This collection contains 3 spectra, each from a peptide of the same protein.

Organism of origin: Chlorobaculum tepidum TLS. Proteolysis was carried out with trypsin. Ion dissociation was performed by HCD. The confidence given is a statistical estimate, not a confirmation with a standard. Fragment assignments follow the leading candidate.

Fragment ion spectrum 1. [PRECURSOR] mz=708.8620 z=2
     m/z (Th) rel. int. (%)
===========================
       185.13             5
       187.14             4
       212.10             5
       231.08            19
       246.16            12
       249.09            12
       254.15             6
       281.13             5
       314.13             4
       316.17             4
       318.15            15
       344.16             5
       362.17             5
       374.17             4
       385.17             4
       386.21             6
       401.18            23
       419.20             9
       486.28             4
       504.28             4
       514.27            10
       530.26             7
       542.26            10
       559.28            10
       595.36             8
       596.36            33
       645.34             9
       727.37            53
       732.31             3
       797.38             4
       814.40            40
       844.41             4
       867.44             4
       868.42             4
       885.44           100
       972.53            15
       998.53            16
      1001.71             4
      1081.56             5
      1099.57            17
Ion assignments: 185.13: int(IA); 231.08: int(M[+15.9949]T-18); 246.16: y2; 249.09: int(M[+15.9949]T); 254.15: b3-64; 314.13: int(PSE); 318.15: b3; 344.16: int(LM[+15.9949]T-18); 362.17: int(LM[+15.9949]T); 385.17: int(APSE); 401.18: b4-18; 419.20: b4; 514.27: b5-18; 542.26: y5-17; 559.28: y5; 727.37: y7; 797.38: y8-17; 814.40: y8; 867.44: y9-18; 868.42: y9-17; 885.44: y9; 998.53: y10; 1081.56: y11-18; 1099.57: y11
Best candidate: GLM[+15.9949]TIASPAPSEAR (prob. 99%)

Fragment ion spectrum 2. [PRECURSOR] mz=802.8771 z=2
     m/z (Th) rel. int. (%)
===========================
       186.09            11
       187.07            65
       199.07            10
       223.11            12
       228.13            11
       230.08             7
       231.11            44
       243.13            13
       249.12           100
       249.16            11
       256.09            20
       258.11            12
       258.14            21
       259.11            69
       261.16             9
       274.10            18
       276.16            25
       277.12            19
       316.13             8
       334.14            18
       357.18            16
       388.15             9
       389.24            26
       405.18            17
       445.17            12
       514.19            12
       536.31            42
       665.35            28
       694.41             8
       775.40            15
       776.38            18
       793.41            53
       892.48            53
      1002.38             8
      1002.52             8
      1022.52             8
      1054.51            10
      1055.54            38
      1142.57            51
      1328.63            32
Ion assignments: 187.07: int(GE); 228.13: int(VQ); 243.13: int(LE); 249.12: a2; 256.09: int(GES-18); 258.11: int(QE); 258.14: y2-18; 259.11: b2-18; 261.16: int(FL); 274.10: int(GES); 276.16: y2; 277.12: b2; 316.13: b3-18; 334.14: b3; 357.18: int(VQE); 389.24: y3; 405.18: int(QEF); 445.17: b4-18; 536.31: y4; 665.35: y5; 775.40: y6-18; 776.38: y6-17; 793.41: y6; 892.48: y7; 1055.54: y8; 1142.57: y9; 1328.63: y11
Best candidate: EFGESYVQEFLEK (prob. 99%)

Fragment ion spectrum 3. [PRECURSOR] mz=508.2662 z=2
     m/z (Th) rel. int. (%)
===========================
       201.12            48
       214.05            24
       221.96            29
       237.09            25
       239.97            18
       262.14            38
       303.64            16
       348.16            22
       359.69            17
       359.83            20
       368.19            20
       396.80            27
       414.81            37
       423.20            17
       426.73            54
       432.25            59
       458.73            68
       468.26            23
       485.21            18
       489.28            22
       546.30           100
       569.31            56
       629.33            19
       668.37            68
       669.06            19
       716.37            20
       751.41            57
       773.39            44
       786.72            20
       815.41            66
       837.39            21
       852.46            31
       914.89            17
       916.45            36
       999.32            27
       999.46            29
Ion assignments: 201.12: b2; 262.14: y2; 348.16: b3; 423.20: int(HGID); 426.73: y8-64^2; 432.25: y4; 458.73: y8^2; 569.31: y5; 668.37: y6; 751.41: y7-64; 815.41: y7; 852.46: y8-64; 916.45: y8
Best candidate: VTM[+15.9949]VHGIDK (prob. 99%)

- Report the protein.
  Pyridoxal phosphate homeostasis protein (CT1814, Q8KBH3).

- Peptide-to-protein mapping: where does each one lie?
  EFGESYVQEFLEK (53-65), VTMVHGIDK (96-104), GLMTIASPAPSEAR (161-174).

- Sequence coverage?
  36 of 229 residues; coverage 16%.